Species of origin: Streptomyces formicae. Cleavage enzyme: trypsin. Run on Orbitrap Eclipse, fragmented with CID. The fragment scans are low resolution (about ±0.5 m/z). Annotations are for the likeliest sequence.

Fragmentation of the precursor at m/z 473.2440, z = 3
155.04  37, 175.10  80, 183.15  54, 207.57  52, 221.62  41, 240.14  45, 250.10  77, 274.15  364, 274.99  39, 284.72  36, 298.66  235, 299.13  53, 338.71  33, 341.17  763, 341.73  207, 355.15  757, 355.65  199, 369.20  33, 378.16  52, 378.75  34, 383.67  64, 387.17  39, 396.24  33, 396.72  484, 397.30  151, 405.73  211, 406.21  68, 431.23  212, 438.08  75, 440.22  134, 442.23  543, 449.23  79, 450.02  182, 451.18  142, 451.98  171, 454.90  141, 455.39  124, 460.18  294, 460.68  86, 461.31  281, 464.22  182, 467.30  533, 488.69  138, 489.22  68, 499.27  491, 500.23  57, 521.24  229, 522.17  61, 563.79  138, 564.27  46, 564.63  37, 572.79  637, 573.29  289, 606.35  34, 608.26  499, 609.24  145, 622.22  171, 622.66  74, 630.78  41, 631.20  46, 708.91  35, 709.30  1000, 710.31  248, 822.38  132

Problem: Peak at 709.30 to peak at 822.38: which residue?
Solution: Taking the difference yields 113.08, in agreement with leucine or isoleucine (L/I), residue mass 113.08.

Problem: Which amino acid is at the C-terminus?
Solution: Arginine, written R.

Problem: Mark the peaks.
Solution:
y1 +R 175.10
y3 +C[Carbamidomethyl]D 450.02
y4 +A 521.24
y5 +S 608.26
y6 +T 709.30
y7 +I 822.38
y8^2+ +P 460.18
y9^2+ +G 488.69
b1 +[TMTpro]-H 442.23
b1^2+ 221.62
b2 +G 499.27
b2^2+ 250.10
b3^2+ +P 298.66
b5^2+ +IT 405.73
b6^2+ +S 449.23
b9^2+ +AC[Carbamidomethyl]D 622.22
b5-H2O^2+ 396.72
b6-H2O^2+ 440.22
y6^2+ or b4^2+ 355.15
prec-H2O^3+ 467.30
b2 isotope 500.23
y4 isotope 522.17
y5 isotope 609.24
y6 isotope 710.31

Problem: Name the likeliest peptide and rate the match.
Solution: [TMTpro]-HGPITSAC[Carbamidomethyl]DR 99%

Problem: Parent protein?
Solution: N-acyl-L-amino acid amidohydrolase (KY5_5016, A0A291QEX7), residues 197 to 206.

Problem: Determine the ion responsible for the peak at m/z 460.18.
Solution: Ion y8^2+ is the peak at m/z 460.18: the last 8 residues (PITSACDR), charge 2+.